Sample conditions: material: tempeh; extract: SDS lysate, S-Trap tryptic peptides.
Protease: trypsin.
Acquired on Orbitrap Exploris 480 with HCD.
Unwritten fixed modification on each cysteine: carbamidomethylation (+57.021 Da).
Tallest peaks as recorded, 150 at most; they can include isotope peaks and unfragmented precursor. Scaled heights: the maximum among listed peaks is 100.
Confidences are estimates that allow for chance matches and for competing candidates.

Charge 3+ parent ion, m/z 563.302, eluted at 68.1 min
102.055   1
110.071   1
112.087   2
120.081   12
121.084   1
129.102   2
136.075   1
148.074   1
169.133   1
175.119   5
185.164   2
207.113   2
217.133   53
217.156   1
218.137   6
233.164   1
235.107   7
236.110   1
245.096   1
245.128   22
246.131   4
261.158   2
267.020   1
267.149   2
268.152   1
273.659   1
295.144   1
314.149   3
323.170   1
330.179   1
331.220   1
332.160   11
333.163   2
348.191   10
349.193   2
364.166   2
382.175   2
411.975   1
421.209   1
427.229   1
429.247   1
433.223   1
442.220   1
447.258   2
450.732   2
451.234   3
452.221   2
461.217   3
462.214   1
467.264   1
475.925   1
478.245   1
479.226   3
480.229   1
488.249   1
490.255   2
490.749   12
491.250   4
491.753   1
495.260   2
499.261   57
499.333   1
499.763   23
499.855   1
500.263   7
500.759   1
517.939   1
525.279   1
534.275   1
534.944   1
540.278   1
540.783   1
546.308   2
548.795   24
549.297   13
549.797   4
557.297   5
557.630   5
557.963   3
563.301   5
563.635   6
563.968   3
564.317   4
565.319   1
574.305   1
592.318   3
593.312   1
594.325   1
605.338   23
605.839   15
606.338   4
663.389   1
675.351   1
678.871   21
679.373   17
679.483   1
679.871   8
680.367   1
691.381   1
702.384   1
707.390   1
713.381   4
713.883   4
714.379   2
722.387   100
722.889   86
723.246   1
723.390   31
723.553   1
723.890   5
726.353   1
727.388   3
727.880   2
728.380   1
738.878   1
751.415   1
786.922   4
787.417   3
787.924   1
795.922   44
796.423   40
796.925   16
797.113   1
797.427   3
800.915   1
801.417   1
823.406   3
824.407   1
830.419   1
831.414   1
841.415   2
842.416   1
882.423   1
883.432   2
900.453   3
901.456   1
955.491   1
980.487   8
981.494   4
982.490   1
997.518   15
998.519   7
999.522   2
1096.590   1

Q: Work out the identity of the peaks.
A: y1 (175.119), y2 (331.220), y4 (546.308), y4++ (273.659), y5 (675.351), y7++ (450.732), y8 (997.518), y8++ (499.261), y9 (1096.590), y9++ (548.795), y10++ (605.338), y11++ (678.871), y12++ (722.387), y13++ (795.922), b2 (245.128), b3 (332.160), b4 (479.226), b5 (592.318), b6 (691.381), y7-NH3 (883.432), y7-NH3++ (442.220), y8-NH3 (980.487), y8-H2O++ (490.255), y8-NH3++ (490.749), y9-NH3++ (540.278), y12-H2O++ (713.381), y13-H2O++ (786.922), b3-H2O (314.149), b4-H2O (461.217), b5-H2O (574.305), a2 (217.133), a4 (451.234), a5 (564.317), a6 (663.389), p-H2O+++ (557.297), p+++ (563.301), int. FS-CO (207.113), int. FL-CO (233.164), int. FS (235.107), int. FL (261.158), int. PPQ (323.170), int. SFL-H2O (330.179), int. SFL (348.191), int. FSF-H2O (364.166), int. FSF (382.175), int. SFLV (447.258), int. FSFL (495.260), int. PQESQR (726.353), immonium E (102.055), immonium R-NH3 (112.087), immonium F (120.081), immonium F isotope (121.084), a2 isotope (218.137), int. FS isotope (236.110), b2 isotope (246.131), b3 isotope (333.163), int. SFL isotope (349.193), b4 isotope (480.229), y8-NH3++ isotope (491.250), y8-NH3++ 2nd isotope (491.753), y8++ isotope (499.763), y8++ 2nd isotope (500.263), y9-NH3++ isotope (540.783), y9++ isotope (549.297), y9++ 2nd isotope (549.797), p-H2O+++ isotope (557.630), p-H2O+++ 2nd isotope (557.963), p+++ isotope (563.635), p+++ 2nd isotope (563.968), a5 isotope (565.319), y10++ isotope (605.839), y10++ 2nd isotope (606.338), y11++ isotope (679.373), y11++ 2nd isotope (679.871), y11++ 3rd isotope (680.367), y12-H2O++ isotope (713.883), y12-H2O++ 2nd isotope (714.379), y12++ isotope (722.889), y12++ 2nd isotope (723.390), y12++ 3rd isotope (723.890), y13-H2O++ isotope (787.417), y13-H2O++ 2nd isotope (787.924), y13++ isotope (796.423), y13++ 2nd isotope (796.925), y13++ 3rd isotope (797.427), y8-NH3 isotope (981.494), y8-NH3 2nd isotope (982.490), y8 isotope (998.519), y8 2nd isotope (999.522)

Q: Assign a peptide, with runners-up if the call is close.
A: PFSFLVPPQESQRR
P(correct): 0.99

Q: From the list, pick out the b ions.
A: b2, b3, b4, b5 and b6.

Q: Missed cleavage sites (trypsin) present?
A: 1, namely after R13.

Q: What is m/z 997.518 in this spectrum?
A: mz=997.518; ion=y8; description=the last 8 residues (PPQESQRR), charge 1+

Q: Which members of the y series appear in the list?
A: y1, y2, y4, y5, y7, y8, y9, y10, y11, y12 and y13.